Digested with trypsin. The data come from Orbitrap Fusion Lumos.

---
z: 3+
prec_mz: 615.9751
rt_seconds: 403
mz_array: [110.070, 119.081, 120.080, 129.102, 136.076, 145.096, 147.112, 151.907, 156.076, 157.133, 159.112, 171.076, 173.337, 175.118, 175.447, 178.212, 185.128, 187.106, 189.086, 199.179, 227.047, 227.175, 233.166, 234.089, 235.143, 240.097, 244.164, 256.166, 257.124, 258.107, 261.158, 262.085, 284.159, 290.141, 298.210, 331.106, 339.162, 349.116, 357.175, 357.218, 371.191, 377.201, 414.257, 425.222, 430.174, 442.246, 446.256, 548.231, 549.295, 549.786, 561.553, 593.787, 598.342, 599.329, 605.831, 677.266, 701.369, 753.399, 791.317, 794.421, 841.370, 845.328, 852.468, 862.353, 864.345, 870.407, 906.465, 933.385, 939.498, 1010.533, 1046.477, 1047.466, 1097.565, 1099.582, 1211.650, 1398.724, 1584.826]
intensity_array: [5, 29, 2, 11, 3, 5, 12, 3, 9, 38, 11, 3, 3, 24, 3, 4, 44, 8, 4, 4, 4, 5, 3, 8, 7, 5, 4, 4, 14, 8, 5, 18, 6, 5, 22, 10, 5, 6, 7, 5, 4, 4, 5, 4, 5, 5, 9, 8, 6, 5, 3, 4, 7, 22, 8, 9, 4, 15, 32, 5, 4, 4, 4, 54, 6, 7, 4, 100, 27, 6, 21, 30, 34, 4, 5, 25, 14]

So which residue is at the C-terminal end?
Lysine (K).

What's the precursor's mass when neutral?
1844.903 Da, the result of (m/z minus 1.00728) times 3.

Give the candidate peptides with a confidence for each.
TC[Carbamidomethyl]SVSTLSASVHNGAQVK
P(correct): 99%

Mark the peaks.
1097.565 → y11
939.498 → y9
1398.724 → y14
262.085 → b2
753.399 → y7
1584.826 → y16
257.124 → internal-GAQ
147.112 → y1
129.102 → y1-H2O
331.106 → b3-H2O
234.089 → a2
605.831 → y12++
1010.533 → y10
349.116 → b3
110.070 → immonium H
430.174 → b4-H2O
377.201 → y7++
852.468 → y8

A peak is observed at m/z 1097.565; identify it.
m/z 1097.565 represents y11, namely the last 11 residues (SASVHNGAQVK), charge 1+.

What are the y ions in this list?
y1, y7, y8, y9, y10, y11, y12, y14 and y16.

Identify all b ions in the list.
b2 and b3.

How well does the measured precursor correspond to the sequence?
The mass error is -0.9 ppm, as the calculated m/z is 615.9756.